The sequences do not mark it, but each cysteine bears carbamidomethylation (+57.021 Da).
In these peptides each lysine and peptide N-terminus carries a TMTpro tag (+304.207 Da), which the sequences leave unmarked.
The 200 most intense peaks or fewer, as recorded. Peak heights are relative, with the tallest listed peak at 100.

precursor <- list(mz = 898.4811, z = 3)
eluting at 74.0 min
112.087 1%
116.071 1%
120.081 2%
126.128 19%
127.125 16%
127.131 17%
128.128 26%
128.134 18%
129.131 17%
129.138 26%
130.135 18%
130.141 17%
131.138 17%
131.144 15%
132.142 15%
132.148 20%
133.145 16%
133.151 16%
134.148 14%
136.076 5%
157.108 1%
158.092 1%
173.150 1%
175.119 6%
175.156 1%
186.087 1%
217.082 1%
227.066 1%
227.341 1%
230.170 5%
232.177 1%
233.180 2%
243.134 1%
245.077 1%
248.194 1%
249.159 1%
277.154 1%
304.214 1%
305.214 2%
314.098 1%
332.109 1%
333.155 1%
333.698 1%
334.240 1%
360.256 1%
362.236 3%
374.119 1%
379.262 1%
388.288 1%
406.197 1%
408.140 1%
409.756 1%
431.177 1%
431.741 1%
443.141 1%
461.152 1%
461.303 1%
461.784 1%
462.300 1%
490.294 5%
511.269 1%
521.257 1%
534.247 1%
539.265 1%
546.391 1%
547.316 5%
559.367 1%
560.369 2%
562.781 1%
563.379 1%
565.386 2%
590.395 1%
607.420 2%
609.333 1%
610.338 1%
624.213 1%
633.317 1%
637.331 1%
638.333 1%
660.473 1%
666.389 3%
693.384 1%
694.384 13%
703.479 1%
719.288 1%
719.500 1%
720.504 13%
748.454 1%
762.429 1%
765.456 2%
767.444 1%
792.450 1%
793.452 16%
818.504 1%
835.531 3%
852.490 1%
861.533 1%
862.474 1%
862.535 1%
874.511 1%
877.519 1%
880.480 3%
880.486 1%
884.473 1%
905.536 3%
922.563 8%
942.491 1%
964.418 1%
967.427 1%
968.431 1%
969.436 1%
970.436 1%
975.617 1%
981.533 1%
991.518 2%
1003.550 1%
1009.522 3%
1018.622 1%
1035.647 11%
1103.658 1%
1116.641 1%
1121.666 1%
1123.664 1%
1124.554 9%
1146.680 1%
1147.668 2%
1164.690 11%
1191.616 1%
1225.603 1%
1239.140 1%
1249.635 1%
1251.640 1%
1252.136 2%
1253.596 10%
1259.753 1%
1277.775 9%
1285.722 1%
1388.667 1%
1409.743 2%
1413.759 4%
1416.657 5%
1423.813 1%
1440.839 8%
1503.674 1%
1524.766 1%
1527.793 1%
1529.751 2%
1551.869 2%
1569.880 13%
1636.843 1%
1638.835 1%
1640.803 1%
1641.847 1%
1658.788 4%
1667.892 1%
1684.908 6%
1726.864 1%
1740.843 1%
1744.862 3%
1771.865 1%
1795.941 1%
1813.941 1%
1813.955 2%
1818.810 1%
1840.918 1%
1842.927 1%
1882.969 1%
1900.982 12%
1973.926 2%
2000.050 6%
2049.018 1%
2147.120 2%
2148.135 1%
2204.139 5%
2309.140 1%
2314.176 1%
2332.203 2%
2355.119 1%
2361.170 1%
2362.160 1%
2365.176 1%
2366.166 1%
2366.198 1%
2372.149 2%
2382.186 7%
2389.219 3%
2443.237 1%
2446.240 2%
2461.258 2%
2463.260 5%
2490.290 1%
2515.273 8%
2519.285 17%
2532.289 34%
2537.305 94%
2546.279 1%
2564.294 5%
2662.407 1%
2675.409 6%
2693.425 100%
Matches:
1. GQGFVSEDEYLEISDIKR (almost certain)
Modified residues: only the fixed ones; Chemical formula: C107[13C]14H191N25[15N]4O39; Precursor error: +0.4 ppm; Bonds covered: 17 of 17; From protein: Opioid-binding protein/cell adhesion molecule (Opcml, P32736)
Matched peaks: 112.087 R-NH3 immonium | 120.081 F immonium | 126.128 tag reporter | 127.125 tag reporter | 127.131 tag reporter | 128.128 tag reporter | 128.134 tag reporter | 129.131 tag reporter | 129.138 tag reporter | 130.135 tag reporter | 130.141 tag reporter | 131.138 tag reporter | 131.144 tag reporter | 132.142 tag reporter | 132.148 tag reporter | 133.145 tag reporter | 133.151 tag reporter | 134.148 tag reporter | 136.076 Y immonium | 157.108 y(1)-H2O | 158.092 y(1)-NH3 | 175.119 y(1) | 186.087 QG internal | 217.082 SE internal | 227.066 ED-H2O internal | 243.134 LE internal | 245.077 ED internal | 249.159 YL-CO internal | 277.154 YL internal | 304.214 y(2)²⁺ | 305.214 whole tag | 314.098 SED-H2O internal | 332.109 SED internal | 333.155 QGF internal | 334.240 a(1) | 362.236 b(1) | 374.119 EDE internal | 406.197 EYL internal | 408.140 DEY internal | 409.756 y(4)-NH3²⁺ | 431.177 VSED internal | 461.152 SEDE internal | 461.784 y(5)²⁺ | 462.300 a(2) | 490.294 b(2) | 546.391 IK internal | 547.316 b(3) | 590.395 y(2)-NH3 | 607.420 y(2) | 666.389 a(4) | 694.384 b(4) | 703.479 y(3)-NH3 | 720.504 y(3) | 748.454 SDIK internal | 765.456 a(5) | 793.452 b(5) | 818.504 y(4)-NH3 | 835.531 y(4) | 852.490 a(6) | 862.474 b(6)-H2O | 880.480 b(6) | 905.536 y(5)-NH3 | 922.563 y(5) | 981.533 a(7) | 991.518 b(7)-H2O | 1009.522 b(7) | 1018.622 y(6)-NH3 | 1035.647 y(6) | 1124.554 b(8) | 1146.680 y(7)-H2O | 1147.668 y(7)-NH3 | 1164.690 y(7) | 1225.603 a(9) | 1251.640 b(17)-NH3²⁺ | 1252.136 b(17)-NH3²⁺ iso1 | 1253.596 b(9) | 1259.753 y(8)-H2O | 1277.775 y(8) | 1388.667 a(10) | 1416.657 b(10) | 1423.813 y(9)-NH3 | 1440.839 y(9) | 1529.751 b(11) | 1551.869 y(10)-H2O | 1569.880 y(10) | 1658.788 b(12) | 1667.892 y(11)-NH3 | 1684.908 y(11) | 1771.865 b(13) | 1795.941 y(12)-H2O | 1813.955 y(12) | 1882.969 y(13)-H2O | 1900.982 y(13) | 1973.926 b(15) | 2000.050 y(14) | 2147.120 y(15) | 2148.135 y(15) iso1 | 2204.139 y(16) | 2314.176 y(17)-H2O | 2332.203 y(17) | 2693.425 precursor

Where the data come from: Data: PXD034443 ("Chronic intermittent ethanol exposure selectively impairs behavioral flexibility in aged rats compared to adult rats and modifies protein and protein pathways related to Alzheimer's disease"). The sample was prepared from Rattus norvegicus. Hippocampus homogenized in 8 M urea/HEPES by sonication, reduced with TCEP, alkylated with iodoacetamide, trypsin digested; TMTpro labelled, fractionated, phosphopeptides enriched for phospho runs; analysed on Q Exactive HF. enzyme=trypsin. Data were collected on Q Exactive HF.